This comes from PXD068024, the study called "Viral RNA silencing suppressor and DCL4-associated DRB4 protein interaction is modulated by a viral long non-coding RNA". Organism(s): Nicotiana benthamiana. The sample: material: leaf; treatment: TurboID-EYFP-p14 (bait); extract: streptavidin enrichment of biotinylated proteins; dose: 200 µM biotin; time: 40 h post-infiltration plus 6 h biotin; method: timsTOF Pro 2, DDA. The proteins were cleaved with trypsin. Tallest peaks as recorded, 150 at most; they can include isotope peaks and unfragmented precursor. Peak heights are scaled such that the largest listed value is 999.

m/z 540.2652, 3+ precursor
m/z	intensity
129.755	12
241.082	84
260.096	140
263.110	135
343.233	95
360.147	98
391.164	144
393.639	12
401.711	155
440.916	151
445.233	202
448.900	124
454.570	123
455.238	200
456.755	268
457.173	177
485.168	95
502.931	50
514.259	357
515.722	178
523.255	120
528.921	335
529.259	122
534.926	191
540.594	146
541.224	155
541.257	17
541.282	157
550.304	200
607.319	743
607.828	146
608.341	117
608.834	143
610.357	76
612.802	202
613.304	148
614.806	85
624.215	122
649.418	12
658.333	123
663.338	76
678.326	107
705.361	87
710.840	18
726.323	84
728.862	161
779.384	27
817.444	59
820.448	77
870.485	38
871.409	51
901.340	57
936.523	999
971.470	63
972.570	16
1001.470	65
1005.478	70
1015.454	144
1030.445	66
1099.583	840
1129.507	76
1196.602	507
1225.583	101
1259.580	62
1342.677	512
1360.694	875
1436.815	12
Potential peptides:
1. EEFNYTNIHQVPK (very high, 98%)
PTMs: none
Formula: C73H107N19O23
Order not shown by the fragments: T6-I8, H9-Q10, V11-K13
Peak identities: {"241.082": "b_2-H2O", "343.233": "y_3", "550.304": "y_9++", "607.319": "y_10++", "608.341": "y_5", "936.523": "y_8", "1099.583": "y_9", "1196.602": "y_10-NH3", "1342.677": "y_11-H2O", "1360.694": "y_11"}